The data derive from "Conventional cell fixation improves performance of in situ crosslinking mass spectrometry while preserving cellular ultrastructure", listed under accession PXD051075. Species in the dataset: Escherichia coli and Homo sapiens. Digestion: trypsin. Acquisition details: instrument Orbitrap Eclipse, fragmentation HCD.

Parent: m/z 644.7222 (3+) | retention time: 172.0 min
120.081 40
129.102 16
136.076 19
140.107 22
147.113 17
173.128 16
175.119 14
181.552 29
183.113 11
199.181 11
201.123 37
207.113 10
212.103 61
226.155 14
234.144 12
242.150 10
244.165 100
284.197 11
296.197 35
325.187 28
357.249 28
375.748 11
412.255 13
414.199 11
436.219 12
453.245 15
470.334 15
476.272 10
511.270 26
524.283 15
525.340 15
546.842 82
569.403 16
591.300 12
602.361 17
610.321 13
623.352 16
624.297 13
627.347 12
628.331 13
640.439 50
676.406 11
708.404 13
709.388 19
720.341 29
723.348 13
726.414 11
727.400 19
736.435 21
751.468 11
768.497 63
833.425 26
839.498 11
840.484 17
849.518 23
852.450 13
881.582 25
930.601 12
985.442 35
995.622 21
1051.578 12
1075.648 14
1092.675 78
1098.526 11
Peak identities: 147.113 is y1, 244.165 is y2, 357.249 is y3, 470.334 is y4, 569.403 is y5, 640.439 is y6, 768.497 is y7, 881.582 is y8, 995.622 is y9, 1092.675 is y10, 546.842 is y10(2+), 201.123 is b2, 628.331 is b7, 727.400 is b8, 840.484 is b9, 1051.578 is b11, 129.102 is y1-18, 226.155 is y2-18, 751.468 is y7-17, 1075.648 is y10-17, 183.113 is b2-18, 296.197 is b3-18, 610.321 is b7-18, 709.388 is b8-18, 173.128 is a2, 212.103 is int PN, 242.150 is int IQ, 284.197 is int AVL, 325.187 is int LPN, 412.255 is int IQAV, 453.245 is int PNIQ, 524.283 is int PNIQA, 623.352 is int PNIQAV
Rank 1: VTIAQ(+0.98)GGVLPNIQAVLLPK
Estimated confidence: fairly confident
Bond coverage: 13 of 18 | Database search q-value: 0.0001 | Precursor neutral mass: 1931.145 Da | Residues the ladder does not order: V1-T2, I3-G7